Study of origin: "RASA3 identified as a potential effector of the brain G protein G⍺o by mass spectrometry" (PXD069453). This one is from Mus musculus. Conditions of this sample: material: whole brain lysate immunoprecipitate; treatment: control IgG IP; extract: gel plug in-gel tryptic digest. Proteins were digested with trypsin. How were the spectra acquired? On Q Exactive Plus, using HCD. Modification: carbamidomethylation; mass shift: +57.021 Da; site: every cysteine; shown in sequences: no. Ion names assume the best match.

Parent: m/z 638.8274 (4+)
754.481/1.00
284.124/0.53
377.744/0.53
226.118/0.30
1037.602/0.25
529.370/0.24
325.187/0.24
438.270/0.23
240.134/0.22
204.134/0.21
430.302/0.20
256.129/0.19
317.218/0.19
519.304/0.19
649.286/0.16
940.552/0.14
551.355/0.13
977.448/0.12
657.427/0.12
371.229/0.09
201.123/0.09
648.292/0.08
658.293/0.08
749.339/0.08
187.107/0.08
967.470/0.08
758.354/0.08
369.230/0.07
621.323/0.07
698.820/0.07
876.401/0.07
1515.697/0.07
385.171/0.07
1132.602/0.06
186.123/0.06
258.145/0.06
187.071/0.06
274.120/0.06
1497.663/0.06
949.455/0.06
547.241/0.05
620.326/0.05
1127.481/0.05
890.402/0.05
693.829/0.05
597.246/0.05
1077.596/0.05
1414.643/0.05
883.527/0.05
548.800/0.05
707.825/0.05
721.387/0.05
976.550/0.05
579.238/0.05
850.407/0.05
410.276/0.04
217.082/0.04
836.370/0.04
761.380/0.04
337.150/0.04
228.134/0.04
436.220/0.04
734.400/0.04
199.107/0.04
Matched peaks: 754.481 -> y7, 284.124 -> int. PGE, 377.744 -> y7^2, 226.118 -> int. PQ, 1037.602 -> y10, 529.370 -> y5, 325.187 -> int. PQV, 438.270 -> int. PQVL, 240.134 -> b2-H2O, 204.134 -> y2, 430.302 -> y4, 256.129 -> int. TPG, 317.218 -> y3, 519.304 -> y10^2, 649.286 -> b11-H2O^2, 940.552 -> y9, 551.355 -> int. PQVLL, 657.427 -> y6, 371.229 -> b3, 201.123 -> int. VT, 658.293 -> b11^2, 749.339 -> b13-H2O^2, 187.107 -> y2-NH3, 967.470 -> b8, 758.354 -> b13^2, 369.230 -> y7-NH3^2, 698.820 -> b12-H2O^2, 1515.697 -> b13, 385.171 -> int. TPGE, 186.123 -> y2-H2O, 258.145 -> b2, 187.071 -> int. EG, 274.120 -> int. IC, 949.455 -> b8-H2O, 1414.643 -> b12, 883.527 -> y8, 707.825 -> b12^2, 836.370 -> b7-H2O, 228.134 -> int. QV, 199.107 -> int. TP
Peptide call: EKIEGCHICTSVTPGEPQVLLGK
Confidence: 0.99
Modified residues: only the fixed ones | Error: +1.2 ppm | Share of listed intensity explained: 83% | Backbone bonds with an ion: 14 of 22 | Species: Mus musculus | Order not fixed by the main ion series: E1-K2, E4-I8, C9-S11, G22-K23